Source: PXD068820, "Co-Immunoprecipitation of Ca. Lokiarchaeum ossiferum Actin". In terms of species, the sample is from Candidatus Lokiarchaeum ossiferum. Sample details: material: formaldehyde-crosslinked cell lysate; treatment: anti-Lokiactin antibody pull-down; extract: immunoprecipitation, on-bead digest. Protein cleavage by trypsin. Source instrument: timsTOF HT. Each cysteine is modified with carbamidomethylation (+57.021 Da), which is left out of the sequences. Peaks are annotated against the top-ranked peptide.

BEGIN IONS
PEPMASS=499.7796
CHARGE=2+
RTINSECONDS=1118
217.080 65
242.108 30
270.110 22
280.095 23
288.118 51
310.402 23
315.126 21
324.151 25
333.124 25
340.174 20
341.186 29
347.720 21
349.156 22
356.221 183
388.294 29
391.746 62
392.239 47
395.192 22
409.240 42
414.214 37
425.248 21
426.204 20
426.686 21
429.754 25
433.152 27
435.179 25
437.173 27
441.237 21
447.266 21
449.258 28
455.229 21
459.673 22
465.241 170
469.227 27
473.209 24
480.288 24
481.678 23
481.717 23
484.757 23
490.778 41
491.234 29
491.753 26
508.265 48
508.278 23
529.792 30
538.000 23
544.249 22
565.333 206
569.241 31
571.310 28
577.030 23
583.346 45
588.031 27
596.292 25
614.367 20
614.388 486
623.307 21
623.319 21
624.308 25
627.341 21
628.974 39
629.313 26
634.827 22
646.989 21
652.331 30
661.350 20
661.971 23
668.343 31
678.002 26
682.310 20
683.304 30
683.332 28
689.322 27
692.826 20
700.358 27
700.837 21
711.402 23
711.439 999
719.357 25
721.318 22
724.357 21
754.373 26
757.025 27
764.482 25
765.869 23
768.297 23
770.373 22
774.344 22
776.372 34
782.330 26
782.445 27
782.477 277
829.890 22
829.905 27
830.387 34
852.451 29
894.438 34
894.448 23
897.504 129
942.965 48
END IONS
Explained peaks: 388.294 [y3 +LKK], 614.388 [y5 +PE], 711.439 [y6 +P], 356.221 [y6^2], 782.477 [y7 +A], 391.746 [y7^2], 897.504 [y8 +D], 449.258 [y8^2], 217.080 [b2 +TD], 288.118 [b3 +A], 724.357 [b7], 852.451 [b8 +K], 764.482 [y7-H2O], 270.110 [b3-H2O], 490.778 [precursor-H2O^2], 395.192 [int. APPE], 565.333 [int. PPELK]
Peptide matches:
- TDAPPELKK	firm
Molecular formula: C44H75N11O15; Calculated mass: 997.5444 Da; Error: +0.2 ppm; Explained intensity: 54%; Bond coverage: 7 of 8; Source protein: Gelsolin-like domain-containing protein (NEF87_004609, A0ABY6HXS0); Organism: Candidatus Lokiarchaeum; Neutral mass: 997.545 Da